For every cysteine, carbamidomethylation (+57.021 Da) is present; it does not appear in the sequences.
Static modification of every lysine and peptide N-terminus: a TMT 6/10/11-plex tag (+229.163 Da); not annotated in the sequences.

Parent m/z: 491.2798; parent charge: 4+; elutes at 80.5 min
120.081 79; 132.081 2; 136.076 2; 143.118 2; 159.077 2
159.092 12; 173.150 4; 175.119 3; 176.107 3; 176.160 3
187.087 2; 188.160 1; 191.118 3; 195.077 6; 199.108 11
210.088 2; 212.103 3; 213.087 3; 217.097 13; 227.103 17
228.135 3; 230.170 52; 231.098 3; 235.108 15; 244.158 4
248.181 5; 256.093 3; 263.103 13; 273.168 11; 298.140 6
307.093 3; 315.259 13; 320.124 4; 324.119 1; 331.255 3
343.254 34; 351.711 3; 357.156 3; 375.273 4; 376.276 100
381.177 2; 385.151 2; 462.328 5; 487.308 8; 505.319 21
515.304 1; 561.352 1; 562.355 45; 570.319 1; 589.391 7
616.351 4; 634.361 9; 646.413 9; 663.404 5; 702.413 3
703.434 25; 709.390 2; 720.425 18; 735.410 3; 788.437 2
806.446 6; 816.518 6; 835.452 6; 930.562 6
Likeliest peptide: IFVGGLNPEATEEK (firm, 99%)
Elemental formula: C83[13C]8H146N18[15N]2O27 | Matched intensity: 67% | Cleavages seen: 11 of 13 | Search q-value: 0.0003 | Protein's organism: Mus musculus | Residues whose order the peaks leave open: F2-V3, P8-E9
Peaks accounted for:
120.081 79 "imm. F"; 132.081 2 "n/a"; 136.076 2 "n/a"; 143.118 2 "n/a"; 159.077 2 "n/a"
159.092 12 "n/a"; 173.150 4 "n/a"; 175.119 3 "n/a"; 176.107 3 "n/a"; 176.160 3 "n/a"
187.087 2 "n/a"; 188.160 1 "n/a"; 191.118 3 "n/a"; 195.077 6 "n/a"; 199.108 11 "internal PE-CO"
210.088 2 "n/a"; 212.103 3 "internal NP"; 213.087 3 "internal TE-H2O"; 217.097 13 "n/a"; 227.103 17 "internal PE"
228.135 3 "internal LN"; 230.170 52 "whole tag"; 231.098 3 "internal TE"; 235.108 15 "n/a"; 244.158 4 "y2-H2O++"
248.181 5 "n/a"; 256.093 3 "n/a"; 263.103 13 "n/a"; 273.168 11 "n/a"; 298.140 6 "internal PEA"
307.093 3 "n/a"; 315.259 13 "a1"; 320.124 4 "n/a"; 324.119 1 "n/a"; 331.255 3 "n/a"
343.254 34 "b1"; 351.711 3 "n/a"; 357.156 3 "n/a"; 375.273 4 "n/a"; 376.276 100 "y1"
381.177 2 "n/a"; 385.151 2 "n/a"; 462.328 5 "a2"; 487.308 8 "y2-H2O"; 505.319 21 "y2"
515.304 1 "n/a"; 561.352 1 "n/a"; 562.355 45 "n/a"; 570.319 1 "n/a"; 589.391 7 "b3"
616.351 4 "y3-H2O"; 634.361 9 "y3"; 646.413 9 "b4"; 663.404 5 "n/a"; 702.413 3 "n/a"
703.434 25 "b5"; 709.390 2 "n/a"; 720.425 18 "n/a"; 735.410 3 "y4"; 788.437 2 "y5-H2O"
806.446 6 "y5"; 816.518 6 "b6"; 835.452 6 "n/a"; 930.562 6 "b7"

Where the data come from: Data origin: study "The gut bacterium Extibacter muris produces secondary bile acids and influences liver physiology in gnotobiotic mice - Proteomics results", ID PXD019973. Sample organism: Mus musculus. Mice were colonized from birth with the minimal microbiota Oligo-MM with or without Extibacter muris and fed a low-fat or high-fat diet for eight weeks. Liver proteomes were measured by TMT-labelled untargeted proteomics to assess the effect of E. muris colonization. The sample: material: liver. Peptides were generated by digestion with trypsin. The experiment used Q Exactive HF as its mass spectrometer.